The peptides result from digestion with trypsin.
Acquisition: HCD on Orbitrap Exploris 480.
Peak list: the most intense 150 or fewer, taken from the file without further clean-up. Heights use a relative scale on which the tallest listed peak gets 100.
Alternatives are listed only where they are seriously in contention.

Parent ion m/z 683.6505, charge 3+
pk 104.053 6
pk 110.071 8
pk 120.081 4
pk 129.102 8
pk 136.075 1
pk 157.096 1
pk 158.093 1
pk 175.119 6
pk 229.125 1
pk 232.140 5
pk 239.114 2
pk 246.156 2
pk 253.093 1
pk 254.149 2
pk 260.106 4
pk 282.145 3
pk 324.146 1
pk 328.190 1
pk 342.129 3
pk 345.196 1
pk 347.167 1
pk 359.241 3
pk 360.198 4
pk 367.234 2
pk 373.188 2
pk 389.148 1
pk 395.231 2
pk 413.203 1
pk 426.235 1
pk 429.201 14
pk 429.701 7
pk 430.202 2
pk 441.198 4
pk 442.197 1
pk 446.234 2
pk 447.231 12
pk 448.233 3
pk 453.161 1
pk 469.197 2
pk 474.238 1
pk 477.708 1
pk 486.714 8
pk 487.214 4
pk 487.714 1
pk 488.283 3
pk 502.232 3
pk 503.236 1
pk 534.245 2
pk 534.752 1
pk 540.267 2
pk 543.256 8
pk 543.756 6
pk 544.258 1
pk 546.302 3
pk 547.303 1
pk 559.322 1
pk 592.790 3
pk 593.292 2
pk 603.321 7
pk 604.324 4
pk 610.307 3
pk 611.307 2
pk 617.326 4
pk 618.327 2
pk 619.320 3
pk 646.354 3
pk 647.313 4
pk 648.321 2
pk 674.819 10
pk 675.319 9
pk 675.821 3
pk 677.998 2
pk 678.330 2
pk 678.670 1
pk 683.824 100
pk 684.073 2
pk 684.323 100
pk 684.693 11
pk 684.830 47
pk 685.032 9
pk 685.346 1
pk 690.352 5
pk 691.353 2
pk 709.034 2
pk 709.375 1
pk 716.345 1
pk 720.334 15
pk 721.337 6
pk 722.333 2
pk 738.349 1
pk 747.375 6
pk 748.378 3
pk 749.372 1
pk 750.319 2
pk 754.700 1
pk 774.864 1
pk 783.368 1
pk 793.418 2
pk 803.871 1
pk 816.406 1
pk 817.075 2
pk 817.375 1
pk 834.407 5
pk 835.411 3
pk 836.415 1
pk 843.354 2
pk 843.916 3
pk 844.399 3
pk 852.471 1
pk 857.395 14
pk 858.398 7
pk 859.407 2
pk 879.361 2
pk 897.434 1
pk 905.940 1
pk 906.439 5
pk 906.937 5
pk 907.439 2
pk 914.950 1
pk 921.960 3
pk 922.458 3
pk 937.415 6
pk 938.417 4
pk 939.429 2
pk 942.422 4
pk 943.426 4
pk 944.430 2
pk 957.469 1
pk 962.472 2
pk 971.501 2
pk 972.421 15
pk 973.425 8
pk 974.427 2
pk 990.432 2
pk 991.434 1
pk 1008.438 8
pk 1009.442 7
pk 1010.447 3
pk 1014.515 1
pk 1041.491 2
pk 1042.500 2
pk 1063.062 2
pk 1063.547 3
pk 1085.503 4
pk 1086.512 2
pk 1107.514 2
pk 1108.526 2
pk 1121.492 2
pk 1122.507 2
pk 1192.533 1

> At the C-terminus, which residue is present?
Arginine (R)

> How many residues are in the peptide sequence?
22 residues long.

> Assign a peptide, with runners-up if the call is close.
  AGMLEPEDVVACSGSGVSGAGR (0.99)

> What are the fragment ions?
104.053 -> imm(M), 158.093 -> y1-NH3, 175.119 -> y1, 232.140 -> y2, 260.106 -> b3, 342.129 -> internal-PED, 345.196 -> a4, 360.198 -> y4, 373.188 -> b4, 441.198 -> internal-PEDV, 447.231 -> y5, 448.233 -> y5 isotope, 474.238 -> a5, 502.232 -> b5, 503.236 -> b5 isotope, 540.267 -> internal-PEDVV, 546.302 -> y6, 547.303 -> y6 isotope, 603.321 -> y7, 604.324 -> y7 isotope, 611.307 -> internal-PEDVVA, 690.352 -> y8, 691.353 -> y8 isotope, 747.375 -> y9, 748.378 -> y9 isotope, 817.375 -> y10-NH3, 834.407 -> y10, 835.411 -> y10 isotope, 836.415 -> y10 2nd isotope, 843.354 -> b8, 937.415 -> y11, 938.417 -> y11 isotope, 942.422 -> b9, 943.426 -> b9 isotope, 944.430 -> b9 2nd isotope, 1041.491 -> b10, 1042.500 -> b10 isotope, 1107.514 -> y13, 1108.526 -> y13 isotope

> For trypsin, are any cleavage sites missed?
Missed cleavages: none.